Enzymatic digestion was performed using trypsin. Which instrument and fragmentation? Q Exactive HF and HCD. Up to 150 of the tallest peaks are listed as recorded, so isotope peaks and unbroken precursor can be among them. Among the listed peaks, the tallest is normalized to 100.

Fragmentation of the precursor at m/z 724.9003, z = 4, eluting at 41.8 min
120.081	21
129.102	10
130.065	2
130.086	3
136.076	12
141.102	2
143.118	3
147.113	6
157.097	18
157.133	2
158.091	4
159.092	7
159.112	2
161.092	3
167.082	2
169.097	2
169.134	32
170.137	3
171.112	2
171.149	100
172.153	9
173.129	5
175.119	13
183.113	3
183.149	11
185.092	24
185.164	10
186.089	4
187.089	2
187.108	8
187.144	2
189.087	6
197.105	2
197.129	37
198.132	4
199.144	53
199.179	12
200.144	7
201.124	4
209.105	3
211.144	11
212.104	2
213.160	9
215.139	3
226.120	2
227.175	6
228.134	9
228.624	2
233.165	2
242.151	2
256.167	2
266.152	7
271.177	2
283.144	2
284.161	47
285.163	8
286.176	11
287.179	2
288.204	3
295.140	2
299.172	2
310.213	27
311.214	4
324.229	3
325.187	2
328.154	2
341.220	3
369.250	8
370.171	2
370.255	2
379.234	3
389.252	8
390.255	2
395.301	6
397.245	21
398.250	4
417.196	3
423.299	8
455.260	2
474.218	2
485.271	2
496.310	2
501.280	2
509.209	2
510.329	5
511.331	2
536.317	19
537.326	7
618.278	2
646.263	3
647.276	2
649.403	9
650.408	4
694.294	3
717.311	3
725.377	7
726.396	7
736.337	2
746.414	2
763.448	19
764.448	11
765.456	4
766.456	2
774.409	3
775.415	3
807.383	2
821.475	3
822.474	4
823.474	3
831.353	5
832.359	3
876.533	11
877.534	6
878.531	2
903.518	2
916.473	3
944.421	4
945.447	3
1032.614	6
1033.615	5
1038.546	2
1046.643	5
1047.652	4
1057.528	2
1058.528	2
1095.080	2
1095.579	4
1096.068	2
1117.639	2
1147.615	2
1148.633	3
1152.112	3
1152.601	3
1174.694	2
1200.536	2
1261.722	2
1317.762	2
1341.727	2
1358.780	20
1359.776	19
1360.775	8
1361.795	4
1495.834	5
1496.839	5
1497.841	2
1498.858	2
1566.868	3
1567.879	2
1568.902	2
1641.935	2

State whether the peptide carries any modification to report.
No, none.

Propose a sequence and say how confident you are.
VVSPVIINAGDGAHAHPSQGLLNLFTIR
Reliability: near certain

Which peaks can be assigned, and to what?
171.149: a2
199.144: b2
284.161: internal VSP
310.213: internal PVI
120.081: immonium F
397.245: internal SPVI
1358.780: y12
536.317: y4
763.448: y6
1359.776: y12 iso1
175.119: y1
764.448: y6 iso1
286.176: b3
876.533: y7
649.403: y5
172.153: a2 iso1
423.299: internal PVII
285.163: internal VSP iso1
1360.775: y12 iso2
389.252: y3
266.152: internal VSP-H2O
877.534: y7 iso1
1046.643: y9
1496.839: y13 iso1
1495.834: y13
398.250: internal SPVI iso1
650.408: y5 iso1
158.091: y1-NH3
1047.652: y9 iso1
1095.579: y21^2+ iso1
765.456: y6 iso2
311.214: internal PVI iso1
341.220: internal IIN
288.204: y2
775.415: y14-NH3^2+
1566.868: y14
417.196: internal AHAH
271.177: y2-NH3
878.531: y7 iso2
390.255: y3 iso1
1567.879: y14 iso1
1497.841: y13 iso2
766.456: y6 iso3
1174.694: y10
299.172: internal INA
287.179: b3 iso1
1261.722: y11
370.171: internal PSQG
1095.080: y21^2+
746.414: y6-NH3